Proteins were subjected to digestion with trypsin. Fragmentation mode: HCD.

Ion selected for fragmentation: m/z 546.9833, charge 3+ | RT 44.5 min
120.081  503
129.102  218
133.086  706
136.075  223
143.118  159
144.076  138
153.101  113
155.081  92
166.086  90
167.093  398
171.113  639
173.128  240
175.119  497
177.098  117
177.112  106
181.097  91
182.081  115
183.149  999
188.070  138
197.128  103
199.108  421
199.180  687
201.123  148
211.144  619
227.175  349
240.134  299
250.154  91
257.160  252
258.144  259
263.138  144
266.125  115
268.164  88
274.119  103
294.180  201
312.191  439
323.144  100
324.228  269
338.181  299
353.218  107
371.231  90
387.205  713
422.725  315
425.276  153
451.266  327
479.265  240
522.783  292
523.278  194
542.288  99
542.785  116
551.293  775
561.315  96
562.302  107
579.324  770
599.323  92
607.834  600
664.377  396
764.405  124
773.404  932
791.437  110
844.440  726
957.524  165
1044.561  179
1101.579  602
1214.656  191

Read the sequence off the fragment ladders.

Neutral precursor mass: 1637.928 Da, from m/z 546.9833 at charge 3+.

The y ladder begins at 19.018 (water plus a proton) and is read from the C-terminus:
y1 175.119: +156.101 = R
y2 338.181: +163.062 = Y
y3 451.266: +113.085 = L/I
y4 579.324: +128.058 = Q
y5 773.404: +194.080 = H(+57.02)
y6 844.440: +71.036 = A
y7 957.524: +113.084 = L/I
y8 1044.561: +87.037 = S
y9 1101.579: +57.018 = G
y10 1214.656: +113.077 = L/I
Step from the last y ion to MH+: 424.28 = residues left unassigned

b series, reading in from the N-terminus, initial value a proton (1.007):
b2 199.108: +198.101 = a gap consistent with P + T
b3 312.191: +113.083 = L/I
b4 425.276: +113.085 = L/I

Sequence with mass gaps: <gap 198.101>LLLGSLAH(cam)QLYR. L is written for L/I.

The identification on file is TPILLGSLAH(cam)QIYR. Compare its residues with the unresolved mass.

198.101: TP, 198.100 by calculation
Peptide mass: 1637.925 Da (calculated).

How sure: probable, 90%
Ion assignments:
y1	175.119
y2	338.181
y3	451.266
y4	579.324
y5	773.404
y5++	387.205
y6	844.440
y6++	422.725
y7	957.524
y7++	479.265
y8	1044.561
y8++	522.783
y9	1101.579
y9++	551.293
y10	1214.656
y10++	607.834
y11++	664.377
b2	199.108
b3	312.191
b4	425.276
y4-H2O	561.315
y4-NH3	562.302
y9-H2O++	542.288
y9-NH3++	542.785
y10-NH3++	599.323
b2-H2O	181.097
b3-H2O	294.180
a2	171.113
int(SL-CO)	173.128
int(PI-CO)	183.149
int(IL-CO)	199.180
int(SL)	201.123
int(PI)	211.144
int(IL)	227.175
int(LGS-H2O)	240.134
int(LGS)	258.144
int(AH(cam))	266.125
int(H(cam)Q)	323.144
int(PIL)	324.228
int(LLGS)	371.231
imm(Y)	136.075